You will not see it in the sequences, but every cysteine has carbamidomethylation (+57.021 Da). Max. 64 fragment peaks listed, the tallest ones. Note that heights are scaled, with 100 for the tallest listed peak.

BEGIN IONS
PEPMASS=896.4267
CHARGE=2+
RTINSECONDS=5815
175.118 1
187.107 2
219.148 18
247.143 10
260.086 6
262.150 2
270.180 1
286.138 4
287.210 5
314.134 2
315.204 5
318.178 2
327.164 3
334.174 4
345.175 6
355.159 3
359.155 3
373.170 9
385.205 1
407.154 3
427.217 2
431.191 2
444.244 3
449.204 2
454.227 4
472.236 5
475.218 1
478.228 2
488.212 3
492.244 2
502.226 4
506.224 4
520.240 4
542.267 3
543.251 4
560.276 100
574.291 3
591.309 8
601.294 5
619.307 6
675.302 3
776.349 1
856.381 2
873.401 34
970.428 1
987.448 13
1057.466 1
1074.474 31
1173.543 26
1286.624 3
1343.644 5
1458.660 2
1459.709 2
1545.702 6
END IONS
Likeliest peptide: FVSDGIVSNPTDPSNSR
Probability correct: 99%
Close rivals: none close
Mass error: -2.6 ppm
Explained intensity: 84%
Cleavages seen: 13 of 16
Measured neutral mass: 1790.839 Da
Marked peaks:
175.118 → y1
262.150 → y2
560.276 → y5
675.302 → y6
776.349 → y7
873.401 → y8
987.448 → y9
1074.474 → y10
1173.543 → y11
1286.624 → y12
1343.644 → y13
1545.702 → y15
247.143 → b2
334.174 → b3
449.204 → b4
506.224 → b5
619.307 → b6
542.267 → y5-18
543.251 → y5-17
856.381 → y8-17
431.191 → b4-18
488.212 → b5-18
601.294 → b6-18
219.148 → a2
478.228 → a5
591.309 → a6
187.107 → int. VS
260.086 → int. SDG
270.180 → int. GIV
286.138 → int. DGI
314.134 → int. PTD
359.155 → int. VSDG
373.170 → int. SDGI
385.205 → int. DGIV

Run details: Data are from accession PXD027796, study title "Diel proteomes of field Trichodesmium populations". Field populations of the nitrogen-fixing cyanobacterium Trichodesmium were sampled over a diel cycle in the subtropical Atlantic to follow day-night oscillations of the proteome. Colonies were collected in biological triplicate at several time points, and the study asks how photosynthesis and nitrogen fixation can occur together during the day. The sample: organism: Trichodesmium; material: colonies of mixed morphology; setting: open ocean surface, subtropical Atlantic; extract: SDS protein extract, tryptic digest. The protease used was trypsin. The measurements were made on Q Exactive HF.